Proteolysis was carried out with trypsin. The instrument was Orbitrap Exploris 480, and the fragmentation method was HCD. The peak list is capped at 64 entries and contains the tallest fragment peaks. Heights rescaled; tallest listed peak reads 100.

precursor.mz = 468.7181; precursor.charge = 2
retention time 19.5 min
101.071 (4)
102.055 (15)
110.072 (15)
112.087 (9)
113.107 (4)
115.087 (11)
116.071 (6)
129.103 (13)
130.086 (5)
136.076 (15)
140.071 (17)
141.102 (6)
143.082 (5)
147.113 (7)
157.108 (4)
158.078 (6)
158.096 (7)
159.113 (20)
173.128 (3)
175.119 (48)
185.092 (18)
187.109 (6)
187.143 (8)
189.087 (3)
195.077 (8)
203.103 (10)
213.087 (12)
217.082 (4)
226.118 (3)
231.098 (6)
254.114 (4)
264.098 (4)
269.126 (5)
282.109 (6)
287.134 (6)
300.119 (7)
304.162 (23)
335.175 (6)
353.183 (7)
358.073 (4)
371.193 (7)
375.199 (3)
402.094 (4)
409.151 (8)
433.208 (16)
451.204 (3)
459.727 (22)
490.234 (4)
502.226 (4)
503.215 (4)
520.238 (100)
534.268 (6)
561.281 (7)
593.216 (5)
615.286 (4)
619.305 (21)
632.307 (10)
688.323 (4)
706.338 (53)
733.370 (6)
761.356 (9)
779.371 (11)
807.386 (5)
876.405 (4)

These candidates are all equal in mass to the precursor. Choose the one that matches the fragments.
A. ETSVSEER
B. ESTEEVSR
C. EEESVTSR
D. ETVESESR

Option A.

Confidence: very high
Assigned peaks: 102.06: a1+, 112.09: imm. R-NH3, 157.11: y1-H2O+, 159.11: internal-SV-CO, 175.12: y1+, 187.11: internal-SV, 189.09: internal-TS, 203.10: a2+, 213.09: b2-H2O+, 217.08: internal-SE, 231.10: b2+, 287.13: y2-NH3+, 300.12: b3-H2O+, 304.16: y2+, 433.21: y3+, 502.23: y4-H2O+, 503.22: y4-NH3+, 520.24: y4+, 619.31: y5+, 688.32: y6-H2O+, 706.34: y6+, 807.39: y7+